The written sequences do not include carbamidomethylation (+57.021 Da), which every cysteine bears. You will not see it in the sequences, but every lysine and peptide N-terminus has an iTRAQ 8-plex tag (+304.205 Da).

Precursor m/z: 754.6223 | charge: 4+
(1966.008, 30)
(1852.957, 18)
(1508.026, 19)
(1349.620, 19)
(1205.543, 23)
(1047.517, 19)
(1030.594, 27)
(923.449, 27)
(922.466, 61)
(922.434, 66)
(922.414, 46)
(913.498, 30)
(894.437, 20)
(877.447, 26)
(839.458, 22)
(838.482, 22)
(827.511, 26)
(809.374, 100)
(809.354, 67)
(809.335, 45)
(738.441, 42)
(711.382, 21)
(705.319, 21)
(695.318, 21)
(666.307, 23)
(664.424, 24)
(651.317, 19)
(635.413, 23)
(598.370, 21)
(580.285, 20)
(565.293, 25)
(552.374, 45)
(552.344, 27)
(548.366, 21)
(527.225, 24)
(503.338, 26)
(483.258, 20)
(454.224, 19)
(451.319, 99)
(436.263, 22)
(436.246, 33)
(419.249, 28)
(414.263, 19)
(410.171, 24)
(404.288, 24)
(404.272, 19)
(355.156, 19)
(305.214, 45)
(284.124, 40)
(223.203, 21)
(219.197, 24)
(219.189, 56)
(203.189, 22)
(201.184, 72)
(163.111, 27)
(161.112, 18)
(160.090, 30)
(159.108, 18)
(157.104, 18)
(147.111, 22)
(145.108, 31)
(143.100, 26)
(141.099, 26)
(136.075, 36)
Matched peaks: {"284.124": "int. PAD", "436.246": "b1", "451.319": "y1", "552.374": "y2", "565.293": "b2", "738.441": "y4", "809.374": "b4", "839.458": "y5", "877.447": "y14++", "922.434": "b5", "1047.517": "y18++", "1205.543": "b8", "1349.620": "b10"}
Candidate: MEEDLPADGSVADVSLNETGETK 90%
Modified residues: only the fixed ones
Elemental formula: C112[13C]14H207N31[15N]2O49S
Calculated monoisotopic mass: 3014.4851 Da
Precursor mass error: -8.3 ppm
Backbone bonds with an ion: 11 of 22
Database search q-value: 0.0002
Observed mass: 3014.460 Da
Stretches of unproven order: E3-D4, P6-D8, V11-E18, G20-E21

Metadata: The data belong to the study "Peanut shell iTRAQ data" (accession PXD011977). The sample was obtained from Arachis hypogaea. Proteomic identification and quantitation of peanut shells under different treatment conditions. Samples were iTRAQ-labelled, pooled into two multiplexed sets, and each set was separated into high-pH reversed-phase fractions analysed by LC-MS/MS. Sample details: run type: fraction series; material: shell; extract: high-pH reversed-phase peptide fraction; itraq channels: mixed treatment conditions. Enzyme: trypsin. Tandem mass spectra were obtained on TripleTOF 5600.